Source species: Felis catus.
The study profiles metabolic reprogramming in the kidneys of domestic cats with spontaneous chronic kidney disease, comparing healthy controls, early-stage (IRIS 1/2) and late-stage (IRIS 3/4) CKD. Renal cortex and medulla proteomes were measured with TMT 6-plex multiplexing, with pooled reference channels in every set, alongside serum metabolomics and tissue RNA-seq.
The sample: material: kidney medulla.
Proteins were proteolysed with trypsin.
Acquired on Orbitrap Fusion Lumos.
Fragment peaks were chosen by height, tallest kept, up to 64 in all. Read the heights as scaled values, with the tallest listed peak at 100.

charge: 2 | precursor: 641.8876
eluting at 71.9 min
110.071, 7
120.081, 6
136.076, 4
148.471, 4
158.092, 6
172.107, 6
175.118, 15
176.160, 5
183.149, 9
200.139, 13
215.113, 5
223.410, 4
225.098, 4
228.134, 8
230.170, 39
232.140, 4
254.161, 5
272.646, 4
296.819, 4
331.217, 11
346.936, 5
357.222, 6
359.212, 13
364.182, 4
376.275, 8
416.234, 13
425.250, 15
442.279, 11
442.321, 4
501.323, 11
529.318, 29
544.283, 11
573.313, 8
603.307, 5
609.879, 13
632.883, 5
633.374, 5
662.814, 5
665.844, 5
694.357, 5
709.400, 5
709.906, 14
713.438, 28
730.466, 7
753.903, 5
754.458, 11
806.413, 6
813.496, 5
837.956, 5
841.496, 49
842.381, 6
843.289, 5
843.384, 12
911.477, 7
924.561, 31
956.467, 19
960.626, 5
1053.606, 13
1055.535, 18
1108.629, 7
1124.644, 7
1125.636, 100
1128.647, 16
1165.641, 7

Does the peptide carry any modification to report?
The answer is yes: a TMT 6/10/11-plex tag on the N-terminus.

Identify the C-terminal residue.
It is arginine (R).

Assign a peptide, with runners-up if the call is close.
[TMT6plex]-EGILAQPLGR (confident, 99%)

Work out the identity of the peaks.
158.09 y1-NH3, 175.12 y1, 215.11 y2-NH3, 230.17 cleaved tag, 232.14 y2, 331.22 a1, 359.21 b1, 416.23 b2, 425.25 y4-NH3, 442.28 y4, 501.32 a3, 529.32 b3, 632.88 precursor-H2O++, 633.37 precursor-NH3++, 713.44 b5, 754.46 y7, 813.50 a6, 841.50 b6, 924.56 y9

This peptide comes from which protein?
Hydroxysteroid 17-beta dehydrogenase 14 (HSD17B14, A0ABI8AA75), residues 195 to 204.

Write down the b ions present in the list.
b1, b2, b3, b5 and b6.